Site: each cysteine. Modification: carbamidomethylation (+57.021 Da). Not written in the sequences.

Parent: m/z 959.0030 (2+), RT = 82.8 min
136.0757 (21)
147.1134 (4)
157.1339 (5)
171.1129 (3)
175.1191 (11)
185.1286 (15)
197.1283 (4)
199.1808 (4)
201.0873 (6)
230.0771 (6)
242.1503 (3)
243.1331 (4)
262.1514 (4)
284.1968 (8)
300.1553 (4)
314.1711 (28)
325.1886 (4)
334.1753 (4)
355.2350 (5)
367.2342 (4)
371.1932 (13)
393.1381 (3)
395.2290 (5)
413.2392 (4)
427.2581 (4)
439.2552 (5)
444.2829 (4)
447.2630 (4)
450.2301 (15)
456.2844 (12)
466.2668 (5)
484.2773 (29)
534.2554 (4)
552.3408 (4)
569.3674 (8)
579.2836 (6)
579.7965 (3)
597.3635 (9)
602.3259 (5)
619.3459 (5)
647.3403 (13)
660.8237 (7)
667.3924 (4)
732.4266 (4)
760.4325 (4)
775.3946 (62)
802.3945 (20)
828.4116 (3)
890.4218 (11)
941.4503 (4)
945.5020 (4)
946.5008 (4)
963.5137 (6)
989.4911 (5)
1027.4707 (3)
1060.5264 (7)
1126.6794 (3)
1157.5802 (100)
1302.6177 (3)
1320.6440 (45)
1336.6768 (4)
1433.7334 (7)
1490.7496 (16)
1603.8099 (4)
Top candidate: IAELGIYPAVDPLDSTSR
Assignment confidence: secure
Alternative assignments: none close
Modified residues: none
Monoisotopic mass: 1915.9891 Da
Precursor mass error: +1.2 ppm
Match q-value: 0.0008
Protein match: ATP synthase subunit beta (Esi_0327_0021, D7FXG1)
Location: 369-386
Specificity: one end was not made by the enzyme
Residues the ladder does not order: I1-A2, P12-D14, S15-T16
Labelled peaks: [(136.0757, "Imm-Y"), (157.1339, "a2"), (171.1129, "int(LG)"), (175.1191, "y1"), (185.1286, "b2"), (201.0873, "int(AE)"), (243.1331, "int(EL)"), (262.1514, "y2"), (284.1968, "int(LGI)"), (300.1553, "int(ELG)"), (314.1711, "b3"), (334.1753, "int(GIY)"), (371.1932, "int(AELG)"), (413.2392, "int(ELGI)"), (427.2581, "b4"), (447.2630, "int(LGIY)"), (450.2301, "y4"), (456.2844, "a5"), (466.2668, "b5-H2O"), (484.2773, "b5"), (569.3674, "a6"), (597.3635, "b6"), (660.8237, "y12^2"), (775.3946, "y7"), (890.4218, "y8"), (989.4911, "y9"), (1060.5264, "y10"), (1157.5802, "y11"), (1320.6440, "y12"), (1433.7334, "y13"), (1490.7496, "y14")]

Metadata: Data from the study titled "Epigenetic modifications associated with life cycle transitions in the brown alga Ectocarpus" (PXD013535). The sample comes from Ectocarpus siliculosus. Sample details: strain: Ec32; material: histones from isolated nuclei; extract: acid-extracted histones, SDS-PAGE gel band, protease digest. Proteolytic enzyme: trypsin. Acquisition: HCD on Q Exactive HF-X.